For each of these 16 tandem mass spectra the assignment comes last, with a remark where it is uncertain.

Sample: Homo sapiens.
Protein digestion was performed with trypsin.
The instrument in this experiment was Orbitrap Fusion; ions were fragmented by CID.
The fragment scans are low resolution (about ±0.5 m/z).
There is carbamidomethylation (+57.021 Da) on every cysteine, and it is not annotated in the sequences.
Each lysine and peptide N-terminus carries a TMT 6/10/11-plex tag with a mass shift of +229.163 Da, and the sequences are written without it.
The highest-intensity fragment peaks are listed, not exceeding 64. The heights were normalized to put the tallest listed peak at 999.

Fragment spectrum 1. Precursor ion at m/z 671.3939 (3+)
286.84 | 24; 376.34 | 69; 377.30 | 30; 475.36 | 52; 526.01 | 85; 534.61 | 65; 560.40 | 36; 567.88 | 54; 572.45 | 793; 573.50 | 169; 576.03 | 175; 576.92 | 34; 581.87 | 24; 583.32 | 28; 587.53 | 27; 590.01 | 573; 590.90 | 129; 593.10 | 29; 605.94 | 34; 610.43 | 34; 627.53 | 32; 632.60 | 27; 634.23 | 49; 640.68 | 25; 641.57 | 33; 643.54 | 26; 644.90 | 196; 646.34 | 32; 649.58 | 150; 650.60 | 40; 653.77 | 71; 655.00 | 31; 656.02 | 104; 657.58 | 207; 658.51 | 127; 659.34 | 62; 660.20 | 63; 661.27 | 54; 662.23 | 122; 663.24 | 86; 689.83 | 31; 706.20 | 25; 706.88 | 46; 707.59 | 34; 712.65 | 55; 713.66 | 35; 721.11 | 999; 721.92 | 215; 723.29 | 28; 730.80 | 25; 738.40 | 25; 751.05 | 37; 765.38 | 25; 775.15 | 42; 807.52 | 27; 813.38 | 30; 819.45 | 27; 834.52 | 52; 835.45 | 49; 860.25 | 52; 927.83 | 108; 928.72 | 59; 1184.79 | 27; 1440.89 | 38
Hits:
1) KMMSNQYVPVK (good)
PTMs: only the fixed ones
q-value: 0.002
Species: Homo sapiens
Residues whose order the peaks leave open: M2-N5, Y7-V8
Annotated peaks: b8++ (721.11); y3 (572.45); b6++ (590.01); y3 isotope (573.50); b7-H2O++ (662.23); b5++ (526.01); y1 (376.34); y2 (475.36); y5 (834.52); b8 (1440.89); b1 (587.53); y3++ (286.84)

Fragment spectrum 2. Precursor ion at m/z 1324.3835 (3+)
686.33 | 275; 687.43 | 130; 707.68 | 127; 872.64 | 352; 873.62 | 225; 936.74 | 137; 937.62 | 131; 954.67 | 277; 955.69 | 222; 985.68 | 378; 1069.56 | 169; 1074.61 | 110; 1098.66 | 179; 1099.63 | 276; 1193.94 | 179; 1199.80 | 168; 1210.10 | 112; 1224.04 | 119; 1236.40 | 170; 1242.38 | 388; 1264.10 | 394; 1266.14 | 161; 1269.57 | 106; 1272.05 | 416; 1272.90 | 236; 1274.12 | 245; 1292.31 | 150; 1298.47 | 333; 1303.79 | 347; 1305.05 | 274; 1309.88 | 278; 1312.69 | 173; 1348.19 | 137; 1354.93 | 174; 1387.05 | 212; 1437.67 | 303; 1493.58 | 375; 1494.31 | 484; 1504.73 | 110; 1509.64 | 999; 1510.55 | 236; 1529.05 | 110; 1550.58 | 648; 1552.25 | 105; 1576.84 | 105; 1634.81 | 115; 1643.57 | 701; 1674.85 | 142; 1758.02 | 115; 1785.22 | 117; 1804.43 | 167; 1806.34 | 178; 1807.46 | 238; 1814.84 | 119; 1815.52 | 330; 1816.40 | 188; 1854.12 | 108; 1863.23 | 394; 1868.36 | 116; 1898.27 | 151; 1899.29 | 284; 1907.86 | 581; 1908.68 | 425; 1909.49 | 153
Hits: no reliable match

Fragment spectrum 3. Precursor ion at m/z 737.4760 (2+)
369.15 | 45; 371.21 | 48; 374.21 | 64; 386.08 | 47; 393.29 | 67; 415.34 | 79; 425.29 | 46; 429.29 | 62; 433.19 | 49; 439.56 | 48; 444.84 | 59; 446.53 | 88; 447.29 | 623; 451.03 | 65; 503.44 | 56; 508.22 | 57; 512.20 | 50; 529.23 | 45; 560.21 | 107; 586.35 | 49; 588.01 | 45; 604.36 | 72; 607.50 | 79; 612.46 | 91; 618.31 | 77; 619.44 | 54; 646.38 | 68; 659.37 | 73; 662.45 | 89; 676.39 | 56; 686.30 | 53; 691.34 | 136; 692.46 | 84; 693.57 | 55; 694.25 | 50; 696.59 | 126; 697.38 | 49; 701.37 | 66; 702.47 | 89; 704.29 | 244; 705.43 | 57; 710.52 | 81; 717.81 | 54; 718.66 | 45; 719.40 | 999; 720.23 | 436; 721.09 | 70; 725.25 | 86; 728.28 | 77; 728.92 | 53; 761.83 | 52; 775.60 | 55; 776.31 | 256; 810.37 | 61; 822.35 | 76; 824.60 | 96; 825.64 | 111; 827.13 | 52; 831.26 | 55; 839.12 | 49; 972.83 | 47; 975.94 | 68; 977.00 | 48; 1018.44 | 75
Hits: no peptide assigned

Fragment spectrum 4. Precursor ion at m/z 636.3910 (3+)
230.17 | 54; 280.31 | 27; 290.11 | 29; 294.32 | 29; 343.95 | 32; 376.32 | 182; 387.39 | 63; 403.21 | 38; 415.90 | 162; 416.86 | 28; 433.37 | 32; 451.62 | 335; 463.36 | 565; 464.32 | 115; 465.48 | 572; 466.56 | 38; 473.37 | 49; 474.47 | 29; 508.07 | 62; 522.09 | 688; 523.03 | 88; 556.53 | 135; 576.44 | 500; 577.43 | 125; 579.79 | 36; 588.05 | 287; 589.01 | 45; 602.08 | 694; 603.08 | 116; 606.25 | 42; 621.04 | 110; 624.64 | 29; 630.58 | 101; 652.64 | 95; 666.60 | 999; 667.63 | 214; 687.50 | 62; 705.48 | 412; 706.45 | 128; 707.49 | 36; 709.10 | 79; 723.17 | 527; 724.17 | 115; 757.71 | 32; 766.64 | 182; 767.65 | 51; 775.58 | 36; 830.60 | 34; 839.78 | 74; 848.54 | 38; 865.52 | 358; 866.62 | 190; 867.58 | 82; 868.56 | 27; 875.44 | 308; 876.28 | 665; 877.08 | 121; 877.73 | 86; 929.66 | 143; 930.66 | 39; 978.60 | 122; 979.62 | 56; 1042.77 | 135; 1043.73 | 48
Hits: no confident match

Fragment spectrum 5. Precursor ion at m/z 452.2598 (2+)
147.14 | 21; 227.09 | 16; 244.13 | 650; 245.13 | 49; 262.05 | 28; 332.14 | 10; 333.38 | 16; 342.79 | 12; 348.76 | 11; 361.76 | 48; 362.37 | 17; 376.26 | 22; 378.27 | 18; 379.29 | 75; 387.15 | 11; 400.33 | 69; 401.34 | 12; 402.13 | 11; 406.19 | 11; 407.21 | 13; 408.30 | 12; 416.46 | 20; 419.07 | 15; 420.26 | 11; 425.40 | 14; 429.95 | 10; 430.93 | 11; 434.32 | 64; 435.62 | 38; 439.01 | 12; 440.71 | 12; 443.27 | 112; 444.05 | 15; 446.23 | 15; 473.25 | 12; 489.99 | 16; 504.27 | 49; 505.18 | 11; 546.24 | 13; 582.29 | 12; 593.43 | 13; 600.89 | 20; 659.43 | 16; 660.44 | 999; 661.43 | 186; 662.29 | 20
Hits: no peptide assigned

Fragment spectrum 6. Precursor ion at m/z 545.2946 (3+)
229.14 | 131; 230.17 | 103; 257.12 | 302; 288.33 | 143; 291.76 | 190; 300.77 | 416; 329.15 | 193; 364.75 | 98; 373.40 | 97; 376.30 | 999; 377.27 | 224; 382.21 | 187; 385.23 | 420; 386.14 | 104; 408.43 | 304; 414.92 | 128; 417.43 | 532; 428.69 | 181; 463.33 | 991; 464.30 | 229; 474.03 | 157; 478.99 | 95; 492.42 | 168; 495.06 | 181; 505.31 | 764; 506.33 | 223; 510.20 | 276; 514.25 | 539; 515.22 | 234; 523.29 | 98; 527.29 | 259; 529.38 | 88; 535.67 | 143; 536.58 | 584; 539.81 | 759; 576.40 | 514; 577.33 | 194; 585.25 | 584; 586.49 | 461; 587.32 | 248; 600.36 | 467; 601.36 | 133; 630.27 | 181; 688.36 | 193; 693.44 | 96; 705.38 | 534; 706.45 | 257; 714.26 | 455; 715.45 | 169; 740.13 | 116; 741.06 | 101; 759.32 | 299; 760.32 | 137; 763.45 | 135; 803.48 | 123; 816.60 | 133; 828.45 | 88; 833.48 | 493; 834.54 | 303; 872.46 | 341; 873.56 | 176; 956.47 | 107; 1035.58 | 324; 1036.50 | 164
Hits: not identified

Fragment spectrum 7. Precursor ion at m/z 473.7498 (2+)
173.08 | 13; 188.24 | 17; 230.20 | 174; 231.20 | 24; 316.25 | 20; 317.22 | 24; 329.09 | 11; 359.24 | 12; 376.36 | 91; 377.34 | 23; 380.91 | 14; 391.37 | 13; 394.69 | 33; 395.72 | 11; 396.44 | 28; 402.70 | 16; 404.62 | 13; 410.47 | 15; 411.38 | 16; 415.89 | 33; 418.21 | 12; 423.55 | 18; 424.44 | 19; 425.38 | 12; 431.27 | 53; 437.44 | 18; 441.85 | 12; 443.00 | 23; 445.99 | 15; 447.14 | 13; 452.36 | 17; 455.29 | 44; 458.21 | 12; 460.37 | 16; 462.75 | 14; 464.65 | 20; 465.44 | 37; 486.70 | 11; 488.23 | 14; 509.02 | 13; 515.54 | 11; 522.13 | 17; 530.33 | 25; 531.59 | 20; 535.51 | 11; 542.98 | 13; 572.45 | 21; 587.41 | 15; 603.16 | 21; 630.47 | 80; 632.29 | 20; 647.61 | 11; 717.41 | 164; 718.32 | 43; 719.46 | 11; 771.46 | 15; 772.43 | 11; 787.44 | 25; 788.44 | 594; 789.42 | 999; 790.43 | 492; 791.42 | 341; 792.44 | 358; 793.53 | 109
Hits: unknown

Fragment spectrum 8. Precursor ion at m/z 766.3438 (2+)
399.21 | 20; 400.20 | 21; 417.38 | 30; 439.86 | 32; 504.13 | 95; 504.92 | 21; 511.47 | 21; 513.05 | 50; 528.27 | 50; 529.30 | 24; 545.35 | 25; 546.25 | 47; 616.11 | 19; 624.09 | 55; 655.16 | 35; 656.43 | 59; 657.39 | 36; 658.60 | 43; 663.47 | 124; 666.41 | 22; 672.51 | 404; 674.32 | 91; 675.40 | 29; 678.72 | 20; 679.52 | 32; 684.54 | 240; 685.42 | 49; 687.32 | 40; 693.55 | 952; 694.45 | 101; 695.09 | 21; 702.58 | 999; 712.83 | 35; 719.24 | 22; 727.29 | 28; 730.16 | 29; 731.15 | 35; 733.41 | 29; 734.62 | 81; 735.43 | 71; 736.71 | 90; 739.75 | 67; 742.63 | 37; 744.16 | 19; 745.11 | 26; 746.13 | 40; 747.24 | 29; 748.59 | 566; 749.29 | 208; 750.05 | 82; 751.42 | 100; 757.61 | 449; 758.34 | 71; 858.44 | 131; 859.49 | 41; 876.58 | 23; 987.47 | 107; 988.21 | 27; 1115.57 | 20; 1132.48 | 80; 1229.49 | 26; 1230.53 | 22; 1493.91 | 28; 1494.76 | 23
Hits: none found

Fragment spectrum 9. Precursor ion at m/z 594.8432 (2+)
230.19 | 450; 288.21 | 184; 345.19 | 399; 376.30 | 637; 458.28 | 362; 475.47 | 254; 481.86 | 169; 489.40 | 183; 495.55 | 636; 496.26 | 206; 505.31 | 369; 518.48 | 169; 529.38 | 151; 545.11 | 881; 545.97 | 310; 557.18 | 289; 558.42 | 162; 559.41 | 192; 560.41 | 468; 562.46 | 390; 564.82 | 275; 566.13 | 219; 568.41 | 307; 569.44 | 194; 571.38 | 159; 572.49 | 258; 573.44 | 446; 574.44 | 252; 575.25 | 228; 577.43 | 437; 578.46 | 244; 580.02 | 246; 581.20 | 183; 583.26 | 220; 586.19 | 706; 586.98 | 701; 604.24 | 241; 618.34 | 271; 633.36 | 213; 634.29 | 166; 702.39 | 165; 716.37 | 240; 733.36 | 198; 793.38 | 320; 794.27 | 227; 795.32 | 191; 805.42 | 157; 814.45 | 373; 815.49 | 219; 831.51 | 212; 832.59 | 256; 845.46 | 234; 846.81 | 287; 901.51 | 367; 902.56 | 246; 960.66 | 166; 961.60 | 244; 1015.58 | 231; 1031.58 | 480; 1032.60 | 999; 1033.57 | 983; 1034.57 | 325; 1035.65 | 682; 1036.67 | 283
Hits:
1) GWSRQGLR (tentative)
2) DIIEGGSLR (speculative)
Annotated peaks, taking the likeliest candidate: parent-H2O++ (586.19); b3 (560.41); y3 (345.19); b6 (901.51); y6 or b4 (716.37); y2 (288.21)

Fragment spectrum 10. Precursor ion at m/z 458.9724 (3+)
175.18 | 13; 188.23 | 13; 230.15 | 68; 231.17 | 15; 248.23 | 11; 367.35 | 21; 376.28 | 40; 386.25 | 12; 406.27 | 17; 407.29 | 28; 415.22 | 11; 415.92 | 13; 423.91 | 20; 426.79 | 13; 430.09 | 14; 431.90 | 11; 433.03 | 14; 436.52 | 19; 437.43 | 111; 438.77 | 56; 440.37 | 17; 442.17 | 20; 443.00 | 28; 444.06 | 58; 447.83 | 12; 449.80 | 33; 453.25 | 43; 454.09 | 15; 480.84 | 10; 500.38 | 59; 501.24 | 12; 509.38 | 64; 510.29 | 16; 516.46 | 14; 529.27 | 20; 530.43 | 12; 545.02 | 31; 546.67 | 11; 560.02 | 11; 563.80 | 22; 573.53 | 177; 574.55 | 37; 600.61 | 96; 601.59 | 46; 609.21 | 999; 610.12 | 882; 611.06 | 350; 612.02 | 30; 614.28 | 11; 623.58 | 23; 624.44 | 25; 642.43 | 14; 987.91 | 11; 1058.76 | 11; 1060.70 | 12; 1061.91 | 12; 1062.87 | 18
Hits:
1) GGANIKK (good)
PTMs: only the fixed ones
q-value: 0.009
Species: Homo sapiens
Residues whose order the peaks leave open: G2-N4
Annotated peaks: b6++ (500.38); parent-H2O+++ (453.25); y1 (376.28); y6++ (545.02); b5-H2O (624.44); y2++ (367.35); b4 (529.27)

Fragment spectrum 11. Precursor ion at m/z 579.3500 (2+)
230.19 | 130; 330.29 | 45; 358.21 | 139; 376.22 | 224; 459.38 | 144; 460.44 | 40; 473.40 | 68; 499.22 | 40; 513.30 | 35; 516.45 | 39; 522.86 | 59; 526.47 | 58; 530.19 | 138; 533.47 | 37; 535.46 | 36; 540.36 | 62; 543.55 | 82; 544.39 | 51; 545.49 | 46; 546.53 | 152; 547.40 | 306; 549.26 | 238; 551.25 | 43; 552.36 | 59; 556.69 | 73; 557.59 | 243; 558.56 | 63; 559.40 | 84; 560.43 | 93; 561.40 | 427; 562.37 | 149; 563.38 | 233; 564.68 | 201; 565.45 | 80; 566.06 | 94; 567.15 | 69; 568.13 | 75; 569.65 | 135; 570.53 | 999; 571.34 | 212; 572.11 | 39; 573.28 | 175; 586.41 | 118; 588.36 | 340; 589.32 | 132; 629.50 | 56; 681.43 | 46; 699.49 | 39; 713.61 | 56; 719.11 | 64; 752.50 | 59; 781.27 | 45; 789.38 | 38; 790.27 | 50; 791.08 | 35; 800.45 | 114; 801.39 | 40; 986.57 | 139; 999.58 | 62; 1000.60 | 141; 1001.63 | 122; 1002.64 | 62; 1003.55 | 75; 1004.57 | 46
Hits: unknown

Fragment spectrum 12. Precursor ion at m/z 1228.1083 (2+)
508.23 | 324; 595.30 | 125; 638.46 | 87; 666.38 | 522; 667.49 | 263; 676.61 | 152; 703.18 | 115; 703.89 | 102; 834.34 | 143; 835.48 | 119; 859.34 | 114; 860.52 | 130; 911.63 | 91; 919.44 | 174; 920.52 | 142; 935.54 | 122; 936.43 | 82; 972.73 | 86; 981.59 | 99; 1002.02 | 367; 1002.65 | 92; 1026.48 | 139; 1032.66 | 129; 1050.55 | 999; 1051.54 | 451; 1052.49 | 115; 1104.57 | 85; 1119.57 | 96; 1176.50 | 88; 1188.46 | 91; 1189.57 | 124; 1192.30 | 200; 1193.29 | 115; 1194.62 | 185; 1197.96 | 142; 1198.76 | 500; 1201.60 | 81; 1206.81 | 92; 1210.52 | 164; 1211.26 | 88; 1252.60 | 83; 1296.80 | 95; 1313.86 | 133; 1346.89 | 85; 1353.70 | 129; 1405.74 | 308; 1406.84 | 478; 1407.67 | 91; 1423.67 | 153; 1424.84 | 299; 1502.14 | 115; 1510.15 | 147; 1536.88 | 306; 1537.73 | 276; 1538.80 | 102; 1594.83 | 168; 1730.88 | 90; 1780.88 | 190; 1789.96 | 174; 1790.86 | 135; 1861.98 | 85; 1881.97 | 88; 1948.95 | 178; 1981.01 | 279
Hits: unidentified

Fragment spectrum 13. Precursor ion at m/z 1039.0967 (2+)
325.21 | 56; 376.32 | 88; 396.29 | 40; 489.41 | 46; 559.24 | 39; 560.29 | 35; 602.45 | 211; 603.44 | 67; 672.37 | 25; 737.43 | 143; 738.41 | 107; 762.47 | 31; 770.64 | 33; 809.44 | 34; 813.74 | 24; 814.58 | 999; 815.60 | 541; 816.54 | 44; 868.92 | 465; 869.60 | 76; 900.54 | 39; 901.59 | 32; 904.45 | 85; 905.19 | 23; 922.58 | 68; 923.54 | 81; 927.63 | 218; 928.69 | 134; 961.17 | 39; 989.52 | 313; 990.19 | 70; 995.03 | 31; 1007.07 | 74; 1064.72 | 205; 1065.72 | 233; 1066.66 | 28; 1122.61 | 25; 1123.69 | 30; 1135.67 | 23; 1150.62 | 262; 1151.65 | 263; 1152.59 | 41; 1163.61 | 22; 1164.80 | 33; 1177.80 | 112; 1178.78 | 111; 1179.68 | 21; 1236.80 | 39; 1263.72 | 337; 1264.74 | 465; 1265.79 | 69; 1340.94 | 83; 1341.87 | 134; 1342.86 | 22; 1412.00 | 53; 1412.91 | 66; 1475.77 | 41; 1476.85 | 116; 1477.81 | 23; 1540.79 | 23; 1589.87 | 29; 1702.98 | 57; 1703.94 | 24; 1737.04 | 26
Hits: no confident match

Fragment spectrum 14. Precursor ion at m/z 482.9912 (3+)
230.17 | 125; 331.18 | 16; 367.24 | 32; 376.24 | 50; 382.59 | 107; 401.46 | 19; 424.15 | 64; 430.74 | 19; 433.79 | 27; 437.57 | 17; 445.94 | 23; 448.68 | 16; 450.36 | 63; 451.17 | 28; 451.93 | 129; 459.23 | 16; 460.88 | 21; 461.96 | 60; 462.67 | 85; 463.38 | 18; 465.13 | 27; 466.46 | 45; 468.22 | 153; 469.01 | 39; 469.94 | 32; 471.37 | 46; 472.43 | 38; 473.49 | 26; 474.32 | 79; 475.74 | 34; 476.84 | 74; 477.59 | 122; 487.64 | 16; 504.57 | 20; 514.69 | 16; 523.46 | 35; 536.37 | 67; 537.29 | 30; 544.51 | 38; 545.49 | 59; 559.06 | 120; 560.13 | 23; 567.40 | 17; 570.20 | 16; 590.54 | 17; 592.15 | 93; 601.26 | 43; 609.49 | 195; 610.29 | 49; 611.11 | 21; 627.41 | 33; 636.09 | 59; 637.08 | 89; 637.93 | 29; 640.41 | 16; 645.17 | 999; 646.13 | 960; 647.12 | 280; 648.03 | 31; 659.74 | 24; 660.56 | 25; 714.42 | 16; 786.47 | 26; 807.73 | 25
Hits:
1) TAAQLKK (good)
PTMs: only the fixed ones
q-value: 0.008
Species: Homo sapiens
Residues whose order the peaks leave open: A3-Q4, L5-K6
Annotated peaks: y6++ (559.06); b6++ (536.37); y1 (376.24); b4 (601.26); y5++ (523.46)

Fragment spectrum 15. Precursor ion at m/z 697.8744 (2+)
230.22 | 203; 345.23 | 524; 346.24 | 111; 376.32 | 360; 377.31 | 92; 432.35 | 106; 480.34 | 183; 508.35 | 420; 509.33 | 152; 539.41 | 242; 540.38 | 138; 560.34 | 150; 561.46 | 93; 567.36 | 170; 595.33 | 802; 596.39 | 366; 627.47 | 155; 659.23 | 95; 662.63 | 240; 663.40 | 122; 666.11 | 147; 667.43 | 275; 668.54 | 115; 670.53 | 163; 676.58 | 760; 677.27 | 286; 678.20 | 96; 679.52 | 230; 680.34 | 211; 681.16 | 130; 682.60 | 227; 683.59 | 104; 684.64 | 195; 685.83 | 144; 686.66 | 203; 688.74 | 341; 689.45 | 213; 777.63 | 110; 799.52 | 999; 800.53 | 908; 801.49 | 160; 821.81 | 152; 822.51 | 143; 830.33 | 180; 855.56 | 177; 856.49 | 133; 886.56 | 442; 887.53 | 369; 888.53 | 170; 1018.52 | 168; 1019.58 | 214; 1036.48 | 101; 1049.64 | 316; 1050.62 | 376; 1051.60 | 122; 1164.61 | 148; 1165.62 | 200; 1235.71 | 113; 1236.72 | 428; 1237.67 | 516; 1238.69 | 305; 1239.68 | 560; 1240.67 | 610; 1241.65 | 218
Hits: no reliable match

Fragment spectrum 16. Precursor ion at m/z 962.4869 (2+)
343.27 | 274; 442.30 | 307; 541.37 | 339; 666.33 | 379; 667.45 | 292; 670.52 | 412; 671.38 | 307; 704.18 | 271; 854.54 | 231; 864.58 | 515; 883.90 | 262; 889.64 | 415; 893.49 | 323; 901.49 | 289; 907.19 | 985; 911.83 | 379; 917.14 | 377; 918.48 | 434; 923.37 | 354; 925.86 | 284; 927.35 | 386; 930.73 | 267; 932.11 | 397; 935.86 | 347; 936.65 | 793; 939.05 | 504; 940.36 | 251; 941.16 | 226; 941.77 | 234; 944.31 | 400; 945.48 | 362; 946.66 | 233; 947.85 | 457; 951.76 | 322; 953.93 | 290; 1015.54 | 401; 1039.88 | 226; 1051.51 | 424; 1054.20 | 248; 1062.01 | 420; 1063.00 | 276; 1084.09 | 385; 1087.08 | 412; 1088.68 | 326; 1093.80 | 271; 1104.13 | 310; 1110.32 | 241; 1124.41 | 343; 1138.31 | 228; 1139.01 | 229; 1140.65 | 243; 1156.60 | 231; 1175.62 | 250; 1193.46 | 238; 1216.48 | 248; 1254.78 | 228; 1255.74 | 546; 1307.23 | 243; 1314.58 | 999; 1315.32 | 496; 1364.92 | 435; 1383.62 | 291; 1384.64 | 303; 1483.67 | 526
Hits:
1) LVVECVMNNVTCTR (speculative)
Annotated peaks: y7 (864.58); b4 (670.52); b3 (541.37); b2 (442.30); y11 isotope (1384.64); y11 (1383.62); a6 (901.49); b1 (343.27); b8-H2O (1156.60); y10 (1254.78)